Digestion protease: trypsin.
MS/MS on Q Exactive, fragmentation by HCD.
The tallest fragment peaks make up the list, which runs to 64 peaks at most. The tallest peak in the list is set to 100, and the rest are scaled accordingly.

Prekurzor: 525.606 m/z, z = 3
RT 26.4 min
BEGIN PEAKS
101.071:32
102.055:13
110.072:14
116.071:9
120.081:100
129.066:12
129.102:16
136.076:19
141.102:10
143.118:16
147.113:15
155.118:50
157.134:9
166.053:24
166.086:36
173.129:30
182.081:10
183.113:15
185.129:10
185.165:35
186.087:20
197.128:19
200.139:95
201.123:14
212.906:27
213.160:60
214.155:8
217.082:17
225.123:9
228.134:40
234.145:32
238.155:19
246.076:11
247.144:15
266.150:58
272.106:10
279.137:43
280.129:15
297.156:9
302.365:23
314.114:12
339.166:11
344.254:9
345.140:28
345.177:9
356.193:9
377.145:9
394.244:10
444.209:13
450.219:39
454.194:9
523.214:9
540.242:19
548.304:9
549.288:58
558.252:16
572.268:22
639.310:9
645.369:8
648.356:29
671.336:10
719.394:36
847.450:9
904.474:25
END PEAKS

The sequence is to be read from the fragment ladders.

With m/z 525.606 and charge 3+, the precursor has a neutral mass of 1573.796 Da.

y series from the C-terminal end, starting value H2O + H+ (19.018):
y1 147.113: +128.095 = K
y2 234.145: +87.032 = S
y4 450.219: +216.074 = a mass that would fit D + T, or E + S
y5 549.288: +99.069 = V
y6 648.356: +99.068 = V
y7 719.394: +71.038 = A
y8 847.450: +128.056 = Q
y9 904.474: +57.024 = G
Step from the last y ion to MH+: 670.33 = residues left unassigned

The b series is read from the N-terminus and starts from a proton (1.007):
b2 228.134: +227.127 = a mass that would fit A + R, or L/I + N, or Q + V
b4 444.209: +216.075 = a mass that would fit D + T, or E + S
b5 572.268: +128.059 = Q
b6 671.336: +99.068 = V

Combined: <gap 227.127><gap 216.075>QVGQAVV<gap 216.074>SK. These steps give only the mass of each gap.

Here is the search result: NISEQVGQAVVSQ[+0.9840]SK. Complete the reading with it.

Gap 227.127 -> NI (227.127)
Gap 216.075 -> SE (216.075)
Gap 216.074 -> SQ[+0.9840] (216.075)
The peptide's calculated mass is 1573.795 Da.

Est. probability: 0.98
Annotation: y1+ = 147.113, y2+ = 234.145, y4+ = 450.219, y5+ = 549.288, y6+ = 648.356, y7+ = 719.394, y8+ = 847.450, y9+ = 904.474, b2+ = 228.134, b4+ = 444.209, b5+ = 572.268, b6+ = 671.336, y1-H2O+ = 129.102, y3-H2O+ = 345.177, b3-H2O+ = 297.156, a2+ = 200.139, internal SEQ = 345.140, internal VGQA = 356.193, imm(Q) = 101.071, imm(E) = 102.055